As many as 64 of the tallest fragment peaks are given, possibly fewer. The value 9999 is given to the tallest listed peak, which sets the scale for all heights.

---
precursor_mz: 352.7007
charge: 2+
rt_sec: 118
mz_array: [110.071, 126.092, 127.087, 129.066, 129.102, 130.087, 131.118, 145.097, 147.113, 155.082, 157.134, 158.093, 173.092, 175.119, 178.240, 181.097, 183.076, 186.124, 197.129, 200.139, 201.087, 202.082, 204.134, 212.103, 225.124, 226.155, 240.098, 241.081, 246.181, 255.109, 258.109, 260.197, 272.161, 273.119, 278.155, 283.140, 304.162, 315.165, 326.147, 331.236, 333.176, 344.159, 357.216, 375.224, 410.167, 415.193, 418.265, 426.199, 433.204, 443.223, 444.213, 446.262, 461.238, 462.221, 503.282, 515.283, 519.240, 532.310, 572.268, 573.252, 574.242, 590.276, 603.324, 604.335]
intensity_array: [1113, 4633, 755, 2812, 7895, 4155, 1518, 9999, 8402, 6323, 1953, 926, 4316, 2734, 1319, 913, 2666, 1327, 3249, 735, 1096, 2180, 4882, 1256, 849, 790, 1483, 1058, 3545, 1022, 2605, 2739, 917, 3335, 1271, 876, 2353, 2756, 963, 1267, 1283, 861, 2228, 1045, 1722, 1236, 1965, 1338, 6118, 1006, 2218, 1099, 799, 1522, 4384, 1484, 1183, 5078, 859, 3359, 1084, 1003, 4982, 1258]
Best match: TANSALK (secure)
Modified residues: none
Formula: C29H53N9O11
Calculated mass: 703.3865 Da
Explained intensity: 39%
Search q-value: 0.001
Protein: Uncharacterized protein (MOOR_16160, A0A1J5JYR3)
Residues: 70-76
Residues the ladder does not order: T1-A2
Peak identities: {"y1-H2O": 129.102, "y1-NH3": 130.087, "a2": 145.097, "y1": 147.113, "b2-H2O": 155.082, "b2": 173.092, "internal-ANS-H2O": 255.109, "y2": 260.197, "internal-SAL": 272.161, "internal-ANS": 273.119, "y3": 331.236, "internal-ANSA": 344.159, "y4": 418.265, "y5-NH3": 515.283, "y5": 532.310}
Further peaks fit a co-eluting peptide: EAGAEVK [z=2] - b2 201.087, y2 246.181, b3 258.109, y3 375.224, y4 446.262, y5 503.282

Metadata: The sample was sourced from Moorella thermoacetica ATCC 39073. Digest: trypsin. The fragmentation method was HCD, and the measurements were made on Orbitrap Fusion Lumos.